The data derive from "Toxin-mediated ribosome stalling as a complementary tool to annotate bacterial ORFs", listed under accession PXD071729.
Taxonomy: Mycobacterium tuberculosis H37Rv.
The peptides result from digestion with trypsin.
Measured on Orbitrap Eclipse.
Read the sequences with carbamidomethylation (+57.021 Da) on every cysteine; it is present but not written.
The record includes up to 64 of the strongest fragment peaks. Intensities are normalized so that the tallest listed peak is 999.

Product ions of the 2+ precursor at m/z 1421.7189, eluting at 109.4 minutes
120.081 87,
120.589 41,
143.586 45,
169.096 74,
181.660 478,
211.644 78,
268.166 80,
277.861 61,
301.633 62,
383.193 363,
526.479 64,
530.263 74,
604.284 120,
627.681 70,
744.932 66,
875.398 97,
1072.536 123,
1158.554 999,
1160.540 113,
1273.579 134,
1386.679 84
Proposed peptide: GIFPAVDPLASSSTILDPSVVGDEHYR
Confidence: tentative
Precursor neutral mass: 2841.423 Da
Matched peaks:
1158.554  y10+
383.193  int PAVD
1273.579  y11+
604.284  y4+
875.398  y7+
120.081  immonium F
268.166  int PAV
169.096  int PA